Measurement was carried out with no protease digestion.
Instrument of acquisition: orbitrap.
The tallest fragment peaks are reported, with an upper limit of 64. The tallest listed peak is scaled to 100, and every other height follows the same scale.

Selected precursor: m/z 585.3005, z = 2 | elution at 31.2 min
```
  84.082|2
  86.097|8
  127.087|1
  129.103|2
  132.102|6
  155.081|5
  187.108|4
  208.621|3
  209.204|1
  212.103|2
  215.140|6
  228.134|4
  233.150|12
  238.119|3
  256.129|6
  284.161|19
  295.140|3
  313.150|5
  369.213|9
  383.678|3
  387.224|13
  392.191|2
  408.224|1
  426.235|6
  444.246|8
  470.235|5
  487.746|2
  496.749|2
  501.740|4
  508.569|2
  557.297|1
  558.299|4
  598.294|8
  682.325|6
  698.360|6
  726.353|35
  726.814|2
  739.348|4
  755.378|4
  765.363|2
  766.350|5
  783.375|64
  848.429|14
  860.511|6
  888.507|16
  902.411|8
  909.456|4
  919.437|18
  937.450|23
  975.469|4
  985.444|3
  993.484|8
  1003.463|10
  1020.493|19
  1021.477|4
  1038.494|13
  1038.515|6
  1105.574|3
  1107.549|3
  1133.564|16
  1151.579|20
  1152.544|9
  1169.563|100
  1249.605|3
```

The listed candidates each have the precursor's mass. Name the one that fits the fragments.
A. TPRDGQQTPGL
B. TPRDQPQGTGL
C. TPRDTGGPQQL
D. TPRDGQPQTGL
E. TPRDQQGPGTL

TPRDQQGPGTL, candidate E. For the b and y ions, the match counts are 6 for A, 4 for B, 3 for C, 3 for D and 11 for E.

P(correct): 0.99
What each peak is:
783.375 b7
726.353 b6
937.450 b9
1020.493 b10-H2O
919.437 b9-H2O
1038.494 b10
387.224 y4
233.150 y2
369.213 y4-H2O
86.097 immonium L/I
444.246 y5
598.294 b5
256.129 int. PGT
698.360 a6
426.235 y5-H2O
132.102 y1
215.140 y2-H2O
682.325 int. PRDQQG
766.350 b7-NH3
313.150 int. GPGT
470.235 b4
155.081 int. GP
1021.477 b10-NH3
909.456 a9
755.378 a7
238.119 int. PGT-H2O
383.678 b7-NH3++
212.103 int. GPG
392.191 b7++
765.363 b7-H2O
127.087 int. GP-CO